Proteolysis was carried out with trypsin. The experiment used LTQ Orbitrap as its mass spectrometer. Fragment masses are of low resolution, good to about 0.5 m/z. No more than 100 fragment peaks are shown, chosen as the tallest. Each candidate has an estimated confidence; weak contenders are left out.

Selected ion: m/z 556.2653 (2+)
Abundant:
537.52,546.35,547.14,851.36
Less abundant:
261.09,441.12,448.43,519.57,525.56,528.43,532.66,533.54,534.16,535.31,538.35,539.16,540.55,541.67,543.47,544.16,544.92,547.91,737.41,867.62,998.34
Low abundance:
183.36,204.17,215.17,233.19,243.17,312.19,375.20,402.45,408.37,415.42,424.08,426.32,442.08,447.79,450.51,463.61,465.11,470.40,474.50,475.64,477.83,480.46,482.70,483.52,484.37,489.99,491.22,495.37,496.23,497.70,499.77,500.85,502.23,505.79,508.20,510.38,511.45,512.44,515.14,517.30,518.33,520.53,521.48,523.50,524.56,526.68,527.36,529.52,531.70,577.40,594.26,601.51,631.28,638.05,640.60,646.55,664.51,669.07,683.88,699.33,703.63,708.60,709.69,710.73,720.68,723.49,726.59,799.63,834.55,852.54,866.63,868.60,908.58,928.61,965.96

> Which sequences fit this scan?
1. IFNC(cam)EPFGK: 99%

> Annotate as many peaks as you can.
204.17,y2
448.43,y4
577.40,y5
737.41,y6
851.36,y7
998.34,y8
499.77,y8 2+
261.09,b2
375.20,b3
243.17,b2-H2O
517.30,b4-H2O
518.33,b4-NH3
233.19,a2
547.14,parent-H2O 2+
852.54,y7 13C

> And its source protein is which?
Autophagy-related protein 18 (ATG18, P43601), residues 30 to 38.